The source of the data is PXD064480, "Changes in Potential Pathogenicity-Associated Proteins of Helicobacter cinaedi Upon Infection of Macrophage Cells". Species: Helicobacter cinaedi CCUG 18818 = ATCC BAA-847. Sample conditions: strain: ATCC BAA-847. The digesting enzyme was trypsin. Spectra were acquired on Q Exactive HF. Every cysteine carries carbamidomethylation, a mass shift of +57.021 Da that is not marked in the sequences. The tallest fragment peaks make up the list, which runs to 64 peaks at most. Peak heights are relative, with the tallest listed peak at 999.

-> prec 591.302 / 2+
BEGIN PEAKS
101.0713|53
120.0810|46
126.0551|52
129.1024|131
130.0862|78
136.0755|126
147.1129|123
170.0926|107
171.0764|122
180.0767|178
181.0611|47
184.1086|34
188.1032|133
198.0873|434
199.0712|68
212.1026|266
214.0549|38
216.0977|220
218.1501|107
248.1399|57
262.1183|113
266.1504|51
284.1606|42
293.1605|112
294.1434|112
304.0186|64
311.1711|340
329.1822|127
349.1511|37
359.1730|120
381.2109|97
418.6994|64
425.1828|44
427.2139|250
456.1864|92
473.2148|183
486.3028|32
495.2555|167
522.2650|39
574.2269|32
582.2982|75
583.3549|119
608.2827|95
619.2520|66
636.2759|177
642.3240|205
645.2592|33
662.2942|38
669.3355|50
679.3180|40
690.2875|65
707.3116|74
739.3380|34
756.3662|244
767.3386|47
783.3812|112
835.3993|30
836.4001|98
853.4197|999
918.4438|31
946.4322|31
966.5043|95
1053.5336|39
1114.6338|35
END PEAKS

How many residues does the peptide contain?
Number of residues: 10.

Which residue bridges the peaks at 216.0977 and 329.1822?
Gap: 113.0845 | Match: leucine or isoleucine (L/I) | Residue mass: 113.0841

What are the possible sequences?
1. QSIPNFNYAK [99%]

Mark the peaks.
101.07 a1, 120.08 imm(F), 129.10 y1-H2O, 130.09 y1-NH3, 136.08 imm(Y), 147.11 y1, 184.11 int PN-CO, 188.10 a2, 198.09 b2-H2O, 199.07 b2-NH3, 212.10 int PN, 216.10 b2, 218.15 y2, 262.12 int NF, 311.17 b3-H2O, 329.18 b3, 349.15 int NYA, 359.17 int PNF, 381.21 y3, 418.70 y7-NH3(2+), 425.18 int FNY, 427.21 y7(2+), 473.21 int PNFN, 495.26 y4, 522.27 b5-H2O, 582.30 parent-H2O(2+), 636.28 int PNFNY, 642.32 y5, 669.34 b6-H2O, 707.31 int PNFNYA, 739.34 y6-NH3, 756.37 y6, 783.38 b7-H2O, 836.40 y7-NH3, 853.42 y7, 946.43 b8-H2O, 966.50 y8, 1053.53 y9

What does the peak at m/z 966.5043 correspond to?
The ion observed at m/z 966.5043 is y8. It represents the last 8 residues (IPNFNYAK), charge 1+.

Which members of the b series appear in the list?
b2 and b3.